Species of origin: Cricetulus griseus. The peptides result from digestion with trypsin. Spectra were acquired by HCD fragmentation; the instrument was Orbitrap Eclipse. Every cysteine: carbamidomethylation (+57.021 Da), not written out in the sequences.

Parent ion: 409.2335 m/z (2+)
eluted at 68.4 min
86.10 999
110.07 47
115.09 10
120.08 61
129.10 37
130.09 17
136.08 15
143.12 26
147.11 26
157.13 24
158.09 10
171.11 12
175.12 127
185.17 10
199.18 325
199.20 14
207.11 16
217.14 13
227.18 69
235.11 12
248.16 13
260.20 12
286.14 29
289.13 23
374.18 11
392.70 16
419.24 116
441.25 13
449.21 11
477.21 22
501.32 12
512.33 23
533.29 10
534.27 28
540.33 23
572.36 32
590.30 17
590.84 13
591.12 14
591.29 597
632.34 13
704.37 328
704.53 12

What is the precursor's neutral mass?
A neutral mass of 816.452 Da follows from (m/z − 1.00728) × 2.

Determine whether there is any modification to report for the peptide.
No.

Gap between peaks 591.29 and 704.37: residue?
For a gap of 113.08, the match is leucine or isoleucine (L/I), with residue mass 113.08.

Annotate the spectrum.
y1 +R 175.12
y3 +LM 419.24
y4 +D 534.27
y5 +G 591.29
y6 +L 704.37
b2 +IL 227.18
y1-17 158.09
y2-17 289.13
a2 199.18
LG-28 internal 143.12
LG internal 171.11
LGD internal 286.14
immonium L/I 86.10

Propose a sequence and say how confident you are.
ILGDLMR
Reliability: high, 98%

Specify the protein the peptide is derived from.
Nuclear pore complex protein Nup85 (Nup85, A0A9J7GBW9), residues 233 to 239 (other genes whose proteins hold it: 3).